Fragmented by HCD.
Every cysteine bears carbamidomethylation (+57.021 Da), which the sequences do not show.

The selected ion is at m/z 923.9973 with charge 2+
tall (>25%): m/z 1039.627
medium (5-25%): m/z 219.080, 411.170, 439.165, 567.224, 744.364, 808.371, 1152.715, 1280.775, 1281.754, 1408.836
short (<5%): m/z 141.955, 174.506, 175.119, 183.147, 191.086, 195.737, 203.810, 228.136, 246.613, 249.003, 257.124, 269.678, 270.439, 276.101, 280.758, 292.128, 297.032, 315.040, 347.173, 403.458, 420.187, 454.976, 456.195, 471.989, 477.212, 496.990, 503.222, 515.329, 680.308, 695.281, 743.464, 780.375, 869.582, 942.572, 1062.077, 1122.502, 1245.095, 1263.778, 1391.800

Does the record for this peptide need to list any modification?
Yes, it has oxidation on M1.

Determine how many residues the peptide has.
Its length is 16 residues.

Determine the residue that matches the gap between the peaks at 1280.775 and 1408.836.
Between the peaks lies a gap of 128.061, matching glutamine (Q), for which the residue mass is 128.059.

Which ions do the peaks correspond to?
175.119 [y1 +R] | 515.329 [y4 +NLL] | 942.572 [y8] | 1039.627 [y9 +P] | 1152.715 [y10 +L] | 1280.775 [y11 +Q] | 1408.836 [y12 +Q] | 219.080 [b2 +M[Oxidation]A] | 276.101 [b3 +G] | 439.165 [b4 +Y] | 567.224 [b5 +Q] | 695.281 [b6 +Q] | 808.371 [b7 +L] | 1391.800 [y12-NH3] | 503.222 [b5-CH4SO] | 744.364 [b7-CH4SO] | 191.086 [a2] | 411.170 [a4] | 780.375 [a7] | 228.136 [int LN] | 257.124 [int QQ] | 292.128 [int YQ] | 420.187 [int YQQ] | 477.212 [int GYQQ]

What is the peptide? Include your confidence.
M[Oxidation]AGYQQLPSLNINLLR - high

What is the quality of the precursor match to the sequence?
The theoretical m/z is 923.9958, which gives an error of +1.6 ppm.

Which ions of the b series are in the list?
b2, b3, b4, b5, b6 and b7.

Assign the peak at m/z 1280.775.
That's y11 at m/z 1280.775, in other words the last 11 residues (QLPSLNINLLR), charge 1+.

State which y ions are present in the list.
y1, y4, y8, y9, y10, y11 and y12.